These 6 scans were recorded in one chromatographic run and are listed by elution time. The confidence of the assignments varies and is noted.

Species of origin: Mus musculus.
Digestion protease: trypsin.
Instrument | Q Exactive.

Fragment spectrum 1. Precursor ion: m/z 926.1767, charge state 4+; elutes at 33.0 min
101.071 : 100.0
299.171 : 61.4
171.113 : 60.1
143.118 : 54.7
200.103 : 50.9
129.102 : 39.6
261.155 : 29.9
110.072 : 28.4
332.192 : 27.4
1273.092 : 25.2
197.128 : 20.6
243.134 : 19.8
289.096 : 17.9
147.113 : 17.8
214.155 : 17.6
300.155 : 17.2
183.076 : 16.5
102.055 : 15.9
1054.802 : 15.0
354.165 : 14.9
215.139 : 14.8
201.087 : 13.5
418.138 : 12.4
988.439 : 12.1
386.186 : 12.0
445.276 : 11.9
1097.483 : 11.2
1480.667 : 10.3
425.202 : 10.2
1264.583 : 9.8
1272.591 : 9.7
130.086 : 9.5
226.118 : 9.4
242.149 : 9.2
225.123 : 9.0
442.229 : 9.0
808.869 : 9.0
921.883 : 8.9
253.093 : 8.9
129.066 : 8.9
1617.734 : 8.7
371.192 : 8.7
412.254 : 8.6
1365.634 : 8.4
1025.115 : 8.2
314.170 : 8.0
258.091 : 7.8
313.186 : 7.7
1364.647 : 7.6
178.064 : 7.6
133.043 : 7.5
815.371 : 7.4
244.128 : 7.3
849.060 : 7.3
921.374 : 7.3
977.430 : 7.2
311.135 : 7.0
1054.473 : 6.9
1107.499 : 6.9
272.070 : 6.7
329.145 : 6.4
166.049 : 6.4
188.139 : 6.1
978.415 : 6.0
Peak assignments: {"147.113": "y1", "261.155": "y2", "332.192": "y3", "445.276": "y4", "978.415": "y8", "1264.583": "y11", "1365.634": "y12", "1480.667": "y13", "1273.092": "y22++", "849.060": "y22+++", "1054.473": "y27+++", "1097.483": "y28+++", "171.113": "b2", "299.171": "b3", "412.254": "b4", "129.102": "y1-H2O", "130.086": "y1-NH3", "244.128": "y2-NH3", "143.118": "a2", "183.076": "internal EA-H2O", "200.103": "internal AQ", "201.087": "internal EA", "214.155": "internal QL-CO", "215.139": "internal LE-CO", "225.123": "internal LE-H2O", "242.149": "internal QL", "243.134": "internal LE", "253.093": "internal HD", "258.091": "internal PC[+57.0215]", "289.096": "internal QC[+57.0215]", "311.135": "internal EAQ-H2O", "313.186": "internal AQL", "314.170": "internal LEA", "329.145": "internal EAQ", "371.192": "internal QLE", "386.186": "internal PC[+57.0215]K", "418.138": "internal C[+57.0215]QE", "442.229": "internal AQLE", "101.071": "Imm-Q", "102.055": "Imm-E", "110.072": "Imm-H", "133.043": "Imm-C(cam)", "1054.802": "y27+++ 13C"}
Assignment: VAQLEAQC[+57.0215]QEPC[+57.0215]KDSVQIHDTTGKDC[+57.0215]Q[+0.9840]EIANK - 65%; or VAQLEAQ[+0.9840]C[+57.0215]QEPC[+57.0215]KDSVQIHDTTGKDC[+57.0215]QEIANK - 5%; or VAQLEAQC[+57.0215]QEPC[+57.0215]KDSVQ[+0.9840]IHDTTGKDC[+57.0215]QEIANK - 5%
Too few site-determining ions to place the modification firmly.

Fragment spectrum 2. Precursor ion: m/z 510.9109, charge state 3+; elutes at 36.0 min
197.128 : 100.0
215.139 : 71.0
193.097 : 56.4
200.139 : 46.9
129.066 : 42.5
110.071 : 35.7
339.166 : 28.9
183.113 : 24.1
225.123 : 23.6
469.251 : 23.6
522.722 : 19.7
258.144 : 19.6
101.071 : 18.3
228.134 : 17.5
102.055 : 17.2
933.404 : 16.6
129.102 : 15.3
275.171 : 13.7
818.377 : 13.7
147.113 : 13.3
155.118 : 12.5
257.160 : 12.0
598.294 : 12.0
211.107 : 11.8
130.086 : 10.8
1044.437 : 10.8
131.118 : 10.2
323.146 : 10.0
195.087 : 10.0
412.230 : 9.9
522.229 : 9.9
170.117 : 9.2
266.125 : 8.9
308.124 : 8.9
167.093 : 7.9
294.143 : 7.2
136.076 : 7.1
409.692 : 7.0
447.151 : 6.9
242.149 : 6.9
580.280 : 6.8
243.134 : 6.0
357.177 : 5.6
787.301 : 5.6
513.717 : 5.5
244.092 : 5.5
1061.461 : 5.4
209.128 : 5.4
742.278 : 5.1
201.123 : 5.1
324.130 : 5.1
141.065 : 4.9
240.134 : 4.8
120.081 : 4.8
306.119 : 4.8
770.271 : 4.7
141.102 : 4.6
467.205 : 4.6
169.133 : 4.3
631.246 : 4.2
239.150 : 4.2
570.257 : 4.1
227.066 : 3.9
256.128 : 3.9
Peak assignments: nothing assigned
Assignment: no peptide assigned

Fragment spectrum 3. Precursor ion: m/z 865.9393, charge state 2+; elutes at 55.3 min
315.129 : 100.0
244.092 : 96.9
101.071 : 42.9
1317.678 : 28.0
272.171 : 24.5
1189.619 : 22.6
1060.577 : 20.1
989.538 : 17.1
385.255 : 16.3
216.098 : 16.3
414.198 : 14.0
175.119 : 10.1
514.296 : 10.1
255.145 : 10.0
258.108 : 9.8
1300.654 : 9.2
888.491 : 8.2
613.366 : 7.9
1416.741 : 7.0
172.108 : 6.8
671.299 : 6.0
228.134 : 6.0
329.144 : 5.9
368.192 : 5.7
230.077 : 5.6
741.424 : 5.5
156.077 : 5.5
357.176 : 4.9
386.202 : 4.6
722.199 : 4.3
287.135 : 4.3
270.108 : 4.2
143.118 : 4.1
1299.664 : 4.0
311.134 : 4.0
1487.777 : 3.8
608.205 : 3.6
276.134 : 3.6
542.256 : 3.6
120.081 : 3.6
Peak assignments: {"175.119": "y1", "272.171": "y2", "385.255": "y3", "514.296": "y4", "613.366": "y5", "741.424": "y6", "888.491": "y7", "989.538": "y8", "1060.577": "y9", "1189.619": "y10", "1317.678": "y11", "1416.741": "y12", "1487.777": "y13", "244.092": "b2", "315.129": "b3", "414.198": "b4", "542.256": "b5", "671.299": "b6", "255.145": "y2-NH3", "1299.664": "y11-H2O", "1300.654": "y11-NH3", "101.071": "a1", "216.098": "a2", "287.135": "a3", "386.202": "a4", "228.134": "internal VQ", "258.108": "internal QE", "276.134": "internal FQ", "311.134": "internal QEA-H2O", "329.144": "internal QEA", "357.176": "internal VQE", "120.081": "Imm-F"}
Assignment: [+57.0215]-ADAVQEATFQVELPR - 70%

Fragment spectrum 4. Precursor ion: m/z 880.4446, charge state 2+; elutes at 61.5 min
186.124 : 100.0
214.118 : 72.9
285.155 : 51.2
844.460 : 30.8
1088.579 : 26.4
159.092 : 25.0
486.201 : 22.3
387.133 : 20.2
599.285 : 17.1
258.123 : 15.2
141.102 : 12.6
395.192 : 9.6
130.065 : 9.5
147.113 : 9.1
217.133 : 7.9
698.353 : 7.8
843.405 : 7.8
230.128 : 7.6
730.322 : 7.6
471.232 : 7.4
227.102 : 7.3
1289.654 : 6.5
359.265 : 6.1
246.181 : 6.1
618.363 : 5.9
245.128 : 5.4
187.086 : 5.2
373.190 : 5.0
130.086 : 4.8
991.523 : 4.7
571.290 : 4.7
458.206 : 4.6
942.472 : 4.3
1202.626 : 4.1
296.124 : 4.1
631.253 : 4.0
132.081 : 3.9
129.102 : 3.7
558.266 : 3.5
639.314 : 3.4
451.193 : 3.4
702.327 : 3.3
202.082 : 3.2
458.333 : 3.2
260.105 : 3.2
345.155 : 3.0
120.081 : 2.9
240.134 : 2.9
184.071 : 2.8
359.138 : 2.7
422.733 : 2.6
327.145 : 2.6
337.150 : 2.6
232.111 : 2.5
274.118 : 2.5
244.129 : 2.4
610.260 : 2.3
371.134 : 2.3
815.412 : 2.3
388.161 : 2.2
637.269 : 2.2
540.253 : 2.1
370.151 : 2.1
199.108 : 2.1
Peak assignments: {"147.113": "y1", "246.181": "y2", "359.265": "y3", "458.333": "y4", "618.363": "y5", "844.460": "y7", "422.733": "y7++", "991.523": "y8", "1088.579": "y9", "1202.626": "y10", "1289.654": "y11", "214.118": "b2", "285.155": "b3", "471.232": "b4", "558.266": "b5", "129.102": "y1-H2O", "130.086": "y1-NH3", "540.253": "b5-H2O", "186.124": "a2", "184.071": "internal SN-H2O", "199.108": "internal PE-CO", "202.082": "internal SN", "217.133": "internal PF-CO", "227.102": "internal PE", "230.128": "internal AW-CO", "232.111": "internal C[+57.0215]V-CO", "245.128": "internal PF", "258.123": "internal AW", "260.105": "internal C[+57.0215]V", "274.118": "internal WS", "327.145": "internal AWS-H2O", "345.155": "internal AWS", "370.151": "internal WSN-H2O", "373.190": "internal C[+57.0215]VI", "387.133": "internal PEC[+57.0215]", "388.161": "internal WSN", "486.201": "internal PEC[+57.0215]V", "599.285": "internal PEC[+57.0215]VI", "631.253": "internal PFPEC[+57.0215]", "698.353": "internal PEC[+57.0215]VIV", "730.322": "internal PFPEC[+57.0215]V", "120.081": "Imm-F", "159.092": "Imm-W"}
Assignment: [+57.0215]-GVAWSNPFPEC[+57.0215]VIVK - 75%

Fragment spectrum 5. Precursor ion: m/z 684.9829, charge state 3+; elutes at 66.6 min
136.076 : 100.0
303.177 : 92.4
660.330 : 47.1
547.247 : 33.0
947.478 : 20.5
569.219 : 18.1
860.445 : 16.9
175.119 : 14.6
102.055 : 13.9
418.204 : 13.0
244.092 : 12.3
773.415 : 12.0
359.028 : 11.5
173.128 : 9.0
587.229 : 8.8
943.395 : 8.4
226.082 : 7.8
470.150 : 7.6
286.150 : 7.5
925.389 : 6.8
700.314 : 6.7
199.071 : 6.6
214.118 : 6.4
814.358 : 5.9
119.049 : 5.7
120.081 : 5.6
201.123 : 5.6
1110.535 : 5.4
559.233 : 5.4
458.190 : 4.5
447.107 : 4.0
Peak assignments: {"175.119": "y1", "303.177": "y2", "418.204": "y3", "547.247": "y4", "660.330": "y5", "773.415": "y6", "860.445": "y7", "947.478": "y8", "1110.535": "y9", "244.092": "b2", "587.229": "b5", "700.314": "b6", "814.358": "b7", "943.395": "b8", "286.150": "y2-NH3", "226.082": "b2-H2O", "470.150": "b4-H2O", "569.219": "b5-H2O", "925.389": "b8-H2O", "102.055": "a1", "559.233": "a5", "173.128": "internal SI-CO", "201.123": "internal SI", "458.190": "internal NEN[+0.9840]V", "136.076": "Imm-Y"}
Assignment: ENEN[+0.9840]VINEYSSILEDQR - 95%
Chemical formula: C85H133N23O36
Explained intensity: 92%
Protein: Fibrinogen beta chain (Fgb, Q8K0E8)
Protein's organism: Mus musculus

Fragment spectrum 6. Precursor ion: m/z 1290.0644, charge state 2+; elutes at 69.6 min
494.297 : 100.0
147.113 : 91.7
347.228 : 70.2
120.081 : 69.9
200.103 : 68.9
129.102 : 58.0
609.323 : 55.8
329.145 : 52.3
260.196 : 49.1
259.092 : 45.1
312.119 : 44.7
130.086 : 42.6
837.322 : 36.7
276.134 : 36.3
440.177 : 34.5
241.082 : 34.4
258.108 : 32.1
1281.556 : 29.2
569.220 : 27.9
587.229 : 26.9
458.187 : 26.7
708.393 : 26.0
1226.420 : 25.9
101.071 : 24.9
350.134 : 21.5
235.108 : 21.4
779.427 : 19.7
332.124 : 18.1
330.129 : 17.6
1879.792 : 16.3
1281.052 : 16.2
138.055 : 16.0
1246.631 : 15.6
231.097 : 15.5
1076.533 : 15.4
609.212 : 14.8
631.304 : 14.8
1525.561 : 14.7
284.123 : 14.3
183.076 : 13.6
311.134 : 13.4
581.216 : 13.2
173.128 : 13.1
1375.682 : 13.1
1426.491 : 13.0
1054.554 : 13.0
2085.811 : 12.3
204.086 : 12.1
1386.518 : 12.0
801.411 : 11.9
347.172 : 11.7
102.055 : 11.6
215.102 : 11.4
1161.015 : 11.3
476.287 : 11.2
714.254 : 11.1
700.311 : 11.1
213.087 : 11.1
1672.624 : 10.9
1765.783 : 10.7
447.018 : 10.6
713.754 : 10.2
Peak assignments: {"147.113": "y1", "260.196": "y2", "347.228": "y3", "494.297": "y4", "609.323": "y5", "708.393": "y6", "779.427": "y7", "1054.554": "y9", "1879.792": "y16", "1161.015": "y20++", "259.092": "b2", "330.129": "b3", "458.187": "b4", "587.229": "b5", "700.311": "b6", "837.322": "b7", "1226.420": "b10", "1426.491": "b12", "1525.561": "b13", "1672.624": "b14", "2085.811": "b18", "129.102": "y1-H2O", "130.086": "y1-NH3", "476.287": "y4-H2O", "241.082": "b2-H2O", "312.119": "b3-H2O", "440.177": "b4-H2O", "569.220": "b5-H2O", "102.055": "a1", "231.097": "a2", "1281.052": "prec-H2O++", "1281.556": "prec-NH3++", "200.103": "internal AQ", "215.102": "internal VD", "235.108": "internal FS", "258.108": "internal QE", "276.134": "internal FQ", "311.134": "internal EAQ-H2O", "329.145": "internal EAQ", "332.124": "internal DFS-H2O", "347.172": "internal FQA", "350.134": "internal DFS", "101.071": "Imm-Q", "120.081": "Imm-F"}
Assignment: EEAQEIDC[+57.0215]NDEAVFQAVDFSLK + a sodium ion in place of a proton (+21.982 Da) (site open) - 90%